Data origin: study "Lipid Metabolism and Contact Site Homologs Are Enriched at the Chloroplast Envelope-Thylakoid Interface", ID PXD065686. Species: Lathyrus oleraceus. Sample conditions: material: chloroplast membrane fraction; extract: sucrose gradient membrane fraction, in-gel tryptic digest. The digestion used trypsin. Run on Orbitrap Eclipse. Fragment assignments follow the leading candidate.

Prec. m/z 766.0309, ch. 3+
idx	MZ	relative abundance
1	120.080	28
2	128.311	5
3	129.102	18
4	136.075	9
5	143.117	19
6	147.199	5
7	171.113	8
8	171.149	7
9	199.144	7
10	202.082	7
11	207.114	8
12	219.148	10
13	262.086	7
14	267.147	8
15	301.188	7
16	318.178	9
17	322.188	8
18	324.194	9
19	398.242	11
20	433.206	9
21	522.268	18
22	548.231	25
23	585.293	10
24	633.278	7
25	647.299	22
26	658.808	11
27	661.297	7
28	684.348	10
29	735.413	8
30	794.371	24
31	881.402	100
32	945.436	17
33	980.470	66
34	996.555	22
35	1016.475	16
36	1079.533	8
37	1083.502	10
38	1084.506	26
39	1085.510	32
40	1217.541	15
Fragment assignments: 120.080 = Imm-F; 129.102 = y1-18; 143.117 = a2; 171.113 = b2; 171.149 = int VV-28; 199.144 = int VV; 202.082 = int SN; 262.086 = int M[+15.9949]N; 318.178 = y3; 433.206 = y4; 548.231 = y5; 585.293 = b6; 647.299 = y6; 684.348 = b7; 794.371 = y7; 881.402 = y8; 945.436 = b9; 980.470 = y9; 1016.475 = b10; 1079.533 = y10; 1085.510 = b11-18; 1217.541 = b12
Possible peptides:
1. AVGEDIVM[+15.9949]NASNVVSFVDDGNK [0.99]
Explained intensity: 71% | Bond coverage: 13 of 21 | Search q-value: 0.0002 | From protein: Zeaxanthin epoxidase, chloroplastic (KIW84_042651, A0A9D4XFT2) | Organism: Pisum sativum | Neutral mass: 2295.071 Da